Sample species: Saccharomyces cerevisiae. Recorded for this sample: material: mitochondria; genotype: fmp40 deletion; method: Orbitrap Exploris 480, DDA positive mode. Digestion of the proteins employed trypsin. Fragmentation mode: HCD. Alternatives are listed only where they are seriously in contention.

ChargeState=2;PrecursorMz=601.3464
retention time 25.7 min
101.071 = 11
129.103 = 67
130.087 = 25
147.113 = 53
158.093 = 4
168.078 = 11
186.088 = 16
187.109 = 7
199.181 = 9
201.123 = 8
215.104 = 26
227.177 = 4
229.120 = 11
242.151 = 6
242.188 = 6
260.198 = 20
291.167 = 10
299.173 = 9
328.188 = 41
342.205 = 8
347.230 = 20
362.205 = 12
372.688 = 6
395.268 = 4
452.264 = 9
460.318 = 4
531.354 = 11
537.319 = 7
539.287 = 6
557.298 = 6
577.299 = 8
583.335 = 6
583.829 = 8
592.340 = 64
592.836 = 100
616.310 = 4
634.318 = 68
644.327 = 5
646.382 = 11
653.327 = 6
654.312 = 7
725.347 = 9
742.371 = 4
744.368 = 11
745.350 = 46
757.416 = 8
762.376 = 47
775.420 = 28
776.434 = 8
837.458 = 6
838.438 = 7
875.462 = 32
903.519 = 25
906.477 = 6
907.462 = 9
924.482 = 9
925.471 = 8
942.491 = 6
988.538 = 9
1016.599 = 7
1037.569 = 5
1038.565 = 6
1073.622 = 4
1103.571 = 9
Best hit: QGIKEDALSLK
Reliability: high
Modified residues: none | Precursor mass error: +5.7 ppm | Matched intensity: 59% | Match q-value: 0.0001 | Protein's organism: Saccharomyces cerevisiae | Neutral mass: 1200.678 Da
Identified fragments: 147.11 y1 | 260.20 y2 | 347.23 y3 | 460.32 y4 | 531.35 y5 | 646.38 y6 | 775.42 y7 | 903.52 y8 | 452.26 y8++ | 1016.60 y9 | 1073.62 y10 | 537.32 y10++ | 186.09 b2 | 299.17 b3 | 742.37 b7 | 942.49 b9 | 129.10 y1-H2O | 130.09 y1-NH3 | 242.19 y2-H2O | 757.42 y7-H2O | 168.08 b2-H2O | 539.29 b5-NH3 | 653.33 b6-H2O | 654.31 b6-NH3 | 725.35 b7-NH3 | 837.46 b8-H2O | 838.44 b8-NH3 | 924.48 b9-H2O | 925.47 b9-NH3 | 1037.57 b10-H2O | 1038.57 b10-NH3 | 101.07 a1 | 158.09 a2 | 592.34 precursor-H2O++ | 592.84 precursor-NH3++ | 201.12 int LS
Probably co-isolated: VDLLQGSQAGSK [z=2] - 215.10 b2 | 291.17 y3 | 328.19 b3 | 362.21 y4 | 577.30 y6 | 634.32 y7 | 762.38 y8 | 875.46 y9 | 1103.57 y11